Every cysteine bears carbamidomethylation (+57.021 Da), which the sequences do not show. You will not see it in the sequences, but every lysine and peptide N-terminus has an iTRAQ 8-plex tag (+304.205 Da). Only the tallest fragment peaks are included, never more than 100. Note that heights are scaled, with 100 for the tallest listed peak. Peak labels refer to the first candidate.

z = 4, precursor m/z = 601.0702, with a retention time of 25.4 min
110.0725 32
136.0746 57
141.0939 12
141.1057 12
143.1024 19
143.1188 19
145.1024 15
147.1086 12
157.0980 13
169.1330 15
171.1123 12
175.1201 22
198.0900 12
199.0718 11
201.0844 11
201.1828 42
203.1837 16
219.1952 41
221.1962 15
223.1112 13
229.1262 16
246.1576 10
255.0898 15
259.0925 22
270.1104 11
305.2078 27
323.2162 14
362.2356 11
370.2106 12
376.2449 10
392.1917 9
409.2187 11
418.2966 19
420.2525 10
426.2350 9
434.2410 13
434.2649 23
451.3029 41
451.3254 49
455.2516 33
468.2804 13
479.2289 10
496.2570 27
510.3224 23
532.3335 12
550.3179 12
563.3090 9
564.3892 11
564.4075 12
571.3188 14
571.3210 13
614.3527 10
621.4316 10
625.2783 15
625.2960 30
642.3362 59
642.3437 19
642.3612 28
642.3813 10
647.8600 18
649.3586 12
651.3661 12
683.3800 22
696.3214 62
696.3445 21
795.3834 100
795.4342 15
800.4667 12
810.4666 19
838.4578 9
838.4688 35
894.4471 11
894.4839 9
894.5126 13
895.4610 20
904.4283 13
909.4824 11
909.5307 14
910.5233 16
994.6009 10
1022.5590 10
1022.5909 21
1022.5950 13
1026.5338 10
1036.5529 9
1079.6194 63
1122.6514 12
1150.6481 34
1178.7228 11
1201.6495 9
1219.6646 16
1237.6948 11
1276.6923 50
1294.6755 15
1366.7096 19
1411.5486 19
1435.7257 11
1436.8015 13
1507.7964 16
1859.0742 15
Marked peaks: 1079.6194 b8; 696.3214 y6; 136.0746 immonium Y; 1276.6923 b11-H2O; 838.4688 b5; 1150.6481 b9; 455.2516 b6(2+); 110.0725 immonium H; 625.2960 y5; 496.2570 y4; 434.2649 b1; 683.3800 b12(2+); 175.1201 y1; 642.3437 b3; 647.8600 b11(2+); 229.1262 y2-NH3; 1219.6646 b10-H2O; 1507.7964 b14; 571.3188 b2; 909.5307 b6; 1436.8015 b13; 1022.5950 b7; 370.2106 b4(2+); 409.2187 y3; 1237.6948 b10; 246.1576 y2; 479.2289 y4-NH3; 614.3527 a3; 994.6009 a7; 392.1917 y3-NH3; 894.4839 y8; 1036.5529 y10
Suggested sequence: EHAPVALGASGAAAVVAESYAR [99%]
Modified residues: only the fixed ones; Calculated monoisotopic mass: 2400.2704 Da; Backbone bonds with an ion: 20 of 21; Measured neutral mass: 2400.252 Da; Order not shown by the fragments: none

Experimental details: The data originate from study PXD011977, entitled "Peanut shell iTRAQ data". The biological source of the sample is Arachis hypogaea. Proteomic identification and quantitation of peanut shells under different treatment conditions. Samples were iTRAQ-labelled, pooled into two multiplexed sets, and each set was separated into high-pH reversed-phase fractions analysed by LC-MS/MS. The sample: run type: fraction series; material: shell; extract: high-pH reversed-phase peptide fraction; itraq channels: mixed treatment conditions. The digest was prepared with trypsin. MS instrument: TripleTOF 5600.